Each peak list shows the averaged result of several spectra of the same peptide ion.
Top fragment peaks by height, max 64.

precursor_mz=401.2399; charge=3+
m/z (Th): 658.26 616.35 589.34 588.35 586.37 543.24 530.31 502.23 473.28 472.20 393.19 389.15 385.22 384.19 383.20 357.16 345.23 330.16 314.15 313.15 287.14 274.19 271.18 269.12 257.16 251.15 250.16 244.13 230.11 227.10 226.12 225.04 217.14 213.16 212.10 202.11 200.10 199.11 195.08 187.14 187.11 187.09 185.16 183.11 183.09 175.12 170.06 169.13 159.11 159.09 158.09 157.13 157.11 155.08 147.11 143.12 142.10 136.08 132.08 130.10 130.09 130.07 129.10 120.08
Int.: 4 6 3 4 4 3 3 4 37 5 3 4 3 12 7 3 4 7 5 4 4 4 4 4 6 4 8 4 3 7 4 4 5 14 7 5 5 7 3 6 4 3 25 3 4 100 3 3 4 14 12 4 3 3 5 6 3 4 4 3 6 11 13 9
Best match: KLSTWIAGAVR
Certainty: 99%
Chemical formula: C55H92N16O14
Theoretical neutral mass: 1200.6979 Da
Share of listed intensity explained: 42%
Cleavages seen: 5 of 10
Residues whose order the peaks leave open: K1-W5, A7-G8
Ion assignments:
175.12  y1
473.28  y5
159.09  Imm-W
158.09  y1-NH3
616.35  b5
257.16  y2-NH3
200.10  internal-AGA
274.19  y2
588.35  a5
586.37  y6
345.23  y3
385.22  y4-NH3
157.11  y1-H2O

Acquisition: The sample derives from Escherichia coli. For these spectra the fragmentation method was HCD.